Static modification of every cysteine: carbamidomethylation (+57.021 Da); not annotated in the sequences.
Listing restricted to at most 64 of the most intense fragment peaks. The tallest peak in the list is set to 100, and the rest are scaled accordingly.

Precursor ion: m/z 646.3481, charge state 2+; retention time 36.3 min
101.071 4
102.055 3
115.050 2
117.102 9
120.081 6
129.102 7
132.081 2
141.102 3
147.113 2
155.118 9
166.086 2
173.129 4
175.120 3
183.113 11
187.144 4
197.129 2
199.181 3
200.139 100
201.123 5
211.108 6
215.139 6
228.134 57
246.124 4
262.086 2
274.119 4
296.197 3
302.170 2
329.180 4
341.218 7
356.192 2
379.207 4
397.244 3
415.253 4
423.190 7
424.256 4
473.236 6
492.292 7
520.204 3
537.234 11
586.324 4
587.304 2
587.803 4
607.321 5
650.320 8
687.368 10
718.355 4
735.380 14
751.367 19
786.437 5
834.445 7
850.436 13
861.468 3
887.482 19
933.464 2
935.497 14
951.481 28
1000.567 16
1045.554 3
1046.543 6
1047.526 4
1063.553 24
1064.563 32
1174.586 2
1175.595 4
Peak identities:
- 102.055: E immonium
- 129.102: y1-H2O
- 147.113: y1
- 173.129: int. TV-CO
- 183.113: int. TV-H2O
- 187.144: int. IT-CO
- 197.129: int. IT-H2O
- 200.139: a2
- 201.123: int. TV
- 211.108: b2-NH3
- 215.139: int. IT
- 228.134: b2
- 262.086: int. NM(ox)
- 302.170: int. TVT
- 329.180: int. TLN
- 341.218: b3
- 415.253: int. ITVT
- 423.190: y3
- 424.256: b4-H2O
- 473.236: y4-CH4SO
- 520.204: y4-NH3
- 537.234: y4
- 586.324: y5-CH4SO
- 650.320: y5
- 687.368: y6-CH4SO
- 751.367: y6
- 786.437: y7-CH4SO
- 850.436: y7
- 887.482: y8-CH4SO
- 933.464: y8-H2O
- 951.481: y8
- 1000.567: y9-CH4SO
- 1064.563: y9
ID: NIITVTLNM(ox)EK [99%]
Modifications: oxidation on M9
Theoretical neutral mass: 1290.6853 Da
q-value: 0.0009
Cleavage: one end was not made by the enzyme
Residues whose order the peaks leave open: N1-I2, M9-E10

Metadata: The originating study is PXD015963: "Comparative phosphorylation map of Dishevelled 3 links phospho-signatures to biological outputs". The biological source of the sample is Homo sapiens. Digestion enzyme: trypsin. Recorded with HCD fragmentation (instrument: LTQ Orbitrap Elite).